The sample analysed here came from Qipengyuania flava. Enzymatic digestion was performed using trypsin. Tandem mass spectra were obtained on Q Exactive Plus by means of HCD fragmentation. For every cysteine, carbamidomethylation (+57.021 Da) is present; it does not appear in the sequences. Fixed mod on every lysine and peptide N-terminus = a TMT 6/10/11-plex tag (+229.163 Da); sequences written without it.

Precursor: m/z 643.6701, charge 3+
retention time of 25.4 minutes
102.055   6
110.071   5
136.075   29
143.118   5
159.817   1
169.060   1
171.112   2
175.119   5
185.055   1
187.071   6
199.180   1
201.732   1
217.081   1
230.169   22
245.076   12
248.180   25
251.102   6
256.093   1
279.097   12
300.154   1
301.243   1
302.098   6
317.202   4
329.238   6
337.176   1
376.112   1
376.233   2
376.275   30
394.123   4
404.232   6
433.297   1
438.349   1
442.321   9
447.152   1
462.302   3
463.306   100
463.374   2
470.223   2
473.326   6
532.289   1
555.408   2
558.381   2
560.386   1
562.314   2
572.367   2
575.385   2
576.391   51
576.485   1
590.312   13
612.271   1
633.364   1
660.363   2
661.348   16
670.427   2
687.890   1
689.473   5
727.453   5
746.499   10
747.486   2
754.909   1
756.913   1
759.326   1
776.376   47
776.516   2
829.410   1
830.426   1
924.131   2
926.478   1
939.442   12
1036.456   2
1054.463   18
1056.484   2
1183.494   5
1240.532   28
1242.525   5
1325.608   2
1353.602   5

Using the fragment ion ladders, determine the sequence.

The precursor is at m/z 643.6701, its charge is 3+, and its neutral mass is 1927.988 Da.

The y series goes from the C-terminus, and its starting value is water plus a proton (19.018):
y1 376.275: +357.257 = K(+229.16)
y2 463.306: +87.031 = S
y3 576.391: +113.085 = L/I
y4 689.473: +113.082 = L/I
y5 746.499: +57.026 = G
Interval from the last y ion to the full peptide (MH+): 1182.50 = residues not identified by this step

b series, N-terminal end first, starting from the mass of a proton (1.007):
b1 317.202: +316.195 = S with the terminal +229.16
b2 404.232: +87.030 = S
b3 590.312: +186.080 = W
b4 661.348: +71.036 = A
b5 776.376: +115.028 = D
b6 939.442: +163.066 = Y
b7 1054.463: +115.021 = D
b8 1183.494: +129.031 = E
b9 1240.532: +57.038 = G
b10 1353.602: +113.070 = L/I
(MH+ - H2O) less the final b ion: 557.38 = residues not identified by this step

The match is SSWADYDEGLISK (calculated mass 1927.993 Da). The steps do not tell L from I, so the letters chosen there are not shown by the ladders.

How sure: 0.99
Annotation:
102.055: imm E
136.075: imm Y
143.118: internal GL-CO
171.112: internal GL
187.071: internal AD
217.081: internal DE-CO
230.169: whole tag
245.076: internal DE
251.102: internal DY-CO
279.097: internal DY
300.154: internal EGL
302.098: internal DEG
317.202: b1
376.233: a2
376.275: y1
394.123: internal DYD
404.232: b2
463.306: y2
558.381: y3-H2O
562.314: a3
576.391: y3
590.312: b3
661.348: b4
689.473: y4
746.499: y5
776.376: b5
939.442: b6
1036.456: b7-H2O
1054.463: b7
1183.494: b8
1240.532: b9
1353.602: b10